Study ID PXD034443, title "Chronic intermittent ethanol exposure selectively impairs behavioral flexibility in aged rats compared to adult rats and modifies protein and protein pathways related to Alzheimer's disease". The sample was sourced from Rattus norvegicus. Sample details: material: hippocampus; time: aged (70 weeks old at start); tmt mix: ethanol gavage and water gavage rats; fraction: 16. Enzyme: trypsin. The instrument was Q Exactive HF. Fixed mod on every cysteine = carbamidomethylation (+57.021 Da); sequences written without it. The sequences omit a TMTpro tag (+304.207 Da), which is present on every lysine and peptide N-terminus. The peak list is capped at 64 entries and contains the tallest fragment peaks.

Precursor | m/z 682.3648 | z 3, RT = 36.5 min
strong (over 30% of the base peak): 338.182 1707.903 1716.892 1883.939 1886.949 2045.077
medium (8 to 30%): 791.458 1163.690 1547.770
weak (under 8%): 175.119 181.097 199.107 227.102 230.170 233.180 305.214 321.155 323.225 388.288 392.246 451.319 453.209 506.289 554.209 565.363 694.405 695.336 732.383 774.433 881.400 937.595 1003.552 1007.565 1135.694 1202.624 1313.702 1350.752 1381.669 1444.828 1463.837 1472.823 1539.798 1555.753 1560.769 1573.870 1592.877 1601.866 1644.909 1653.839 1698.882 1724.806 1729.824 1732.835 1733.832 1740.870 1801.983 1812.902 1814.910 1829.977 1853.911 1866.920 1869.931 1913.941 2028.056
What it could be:
  SNPEKGEIEDYR	0.99
Modifications: only the fixed ones | Monoisotopic mass: 2044.0722 Da | Mass error: +0.2 ppm | Backbone bonds with an ion: 9 of 11 | Source protein: Polyribonucleotide nucleotidyltransferase 1, mitochondrial (Pnpt1, G3V6G7) | Position in protein: 517-528 | Species: Rattus norvegicus | Neutral mass: 2044.073 Da | Residues whose order the peaks leave open: P3-E4, G6-E7
Labelled peaks: 175.119 [y1]; 305.214 [cleaved tag]; 321.155 [y2-NH3]; 338.182 [y2]; 392.246 [b1]; 453.209 [y3]; 506.289 [b2]; 695.336 [y5]; 732.383 [b4]; 881.400 [y7]; 1313.702 [y8]; 1350.752 [b7]; 1463.837 [b8]; 1539.798 [y10]; 1592.877 [b9]; 1653.839 [y11]; 1707.903 [b10]; 2045.077 [precursor]